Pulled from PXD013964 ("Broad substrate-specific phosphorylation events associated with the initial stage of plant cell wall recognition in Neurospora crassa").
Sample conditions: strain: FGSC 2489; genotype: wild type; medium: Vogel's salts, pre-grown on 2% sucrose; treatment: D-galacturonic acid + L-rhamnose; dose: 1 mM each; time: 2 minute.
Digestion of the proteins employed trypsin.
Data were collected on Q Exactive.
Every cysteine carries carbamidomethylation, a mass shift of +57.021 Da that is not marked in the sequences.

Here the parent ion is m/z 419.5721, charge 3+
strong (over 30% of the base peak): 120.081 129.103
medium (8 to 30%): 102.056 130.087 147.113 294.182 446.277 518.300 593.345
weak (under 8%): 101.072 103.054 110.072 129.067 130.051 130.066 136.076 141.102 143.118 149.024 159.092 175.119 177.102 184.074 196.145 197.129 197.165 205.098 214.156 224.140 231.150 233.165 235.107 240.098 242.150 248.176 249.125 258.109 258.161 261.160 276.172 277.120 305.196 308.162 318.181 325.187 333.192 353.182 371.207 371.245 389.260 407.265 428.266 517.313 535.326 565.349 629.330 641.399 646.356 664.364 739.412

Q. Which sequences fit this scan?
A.
#1 KFLGFEQIFK, probability 99%

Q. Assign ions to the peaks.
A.
| m/z | ion |
|---|---|
| 101.07 | immonium Q |
| 102.06 | immonium E |
| 120.08 | immonium F |
| 129.10 | y1-H2O |
| 130.09 | y1-NH3 |
| 147.11 | y1 |
| 177.10 | GF-CO internal |
| 205.10 | GF internal |
| 214.16 | QI-CO internal |
| 233.17 | FL-CO internal |
| 240.10 | EQ-H2O internal |
| 242.15 | QI internal |
| 248.18 | a2 |
| 249.13 | FE-CO internal |
| 258.11 | EQ internal |
| 258.16 | b2-H2O |
| 261.16 | FL internal |
| 276.17 | b2 |
| 277.12 | FE internal |
| 294.18 | y2 |
| 318.18 | FLG internal |
| 353.18 | b6-NH3^2 |
| 371.25 | b3-H2O |
| 389.26 | b3 |
| 407.27 | y3 |
| 428.27 | b4-H2O |
| 446.28 | b4 |
| 517.31 | y4-H2O |
| 518.30 | y4-NH3 |
| 535.33 | y4 |
| 565.35 | a5 |
| 593.35 | b5 |
| 646.36 | y5-H2O |
| 664.36 | y5 |